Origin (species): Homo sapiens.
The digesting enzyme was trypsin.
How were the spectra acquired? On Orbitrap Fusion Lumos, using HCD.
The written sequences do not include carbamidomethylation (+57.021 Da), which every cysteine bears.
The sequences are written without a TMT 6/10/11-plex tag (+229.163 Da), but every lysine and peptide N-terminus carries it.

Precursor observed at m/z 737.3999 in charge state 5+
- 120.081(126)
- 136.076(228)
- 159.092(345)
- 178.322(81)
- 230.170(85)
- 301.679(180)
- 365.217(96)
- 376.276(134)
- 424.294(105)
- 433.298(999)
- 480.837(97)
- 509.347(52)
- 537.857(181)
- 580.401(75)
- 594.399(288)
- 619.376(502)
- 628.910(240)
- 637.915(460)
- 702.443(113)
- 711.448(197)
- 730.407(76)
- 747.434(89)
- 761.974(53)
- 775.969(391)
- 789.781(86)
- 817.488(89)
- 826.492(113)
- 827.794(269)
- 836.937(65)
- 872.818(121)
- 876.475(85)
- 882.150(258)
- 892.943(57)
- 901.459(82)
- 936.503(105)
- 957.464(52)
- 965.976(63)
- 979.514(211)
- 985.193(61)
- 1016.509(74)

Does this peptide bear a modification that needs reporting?
None.

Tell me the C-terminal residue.
The residue is lysine (K).

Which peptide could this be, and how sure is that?
#1 KLFIGGLSFETTEESLRNYYEQWGK | near certain

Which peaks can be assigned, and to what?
{"120.081": "imm(F)", "136.076": "imm(Y)", "159.092": "imm(W)", "230.170": "whole tag", "301.679": "y3-NH3^2", "376.276": "y1", "424.294": "b3^2", "433.298": "y2", "480.837": "b4^2", "509.347": "b5^2", "537.857": "b6^2", "594.399": "b7^2", "619.376": "y3", "628.910": "b8-H2O^2", "637.915": "b8^2", "702.443": "b9-H2O^2", "711.448": "b9^2", "730.407": "y4-NH3", "747.434": "y4", "775.969": "b10^2", "789.781": "b17^3", "817.488": "b11-H2O^2", "826.492": "b11^2", "827.794": "b18^3", "836.937": "y11^2", "876.475": "y5", "882.150": "b19^3", "892.943": "y12-NH3^2", "901.459": "y12^2", "936.503": "b20^3", "957.464": "y13-NH3^2", "965.976": "y13^2", "979.514": "b21^3", "1016.509": "y14^2"}

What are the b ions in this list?
b3, b4, b5, b6, b7, b8, b9, b10, b11, b17, b18, b19, b20 and b21.

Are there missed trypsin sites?
2 left uncut: after K1 and R17.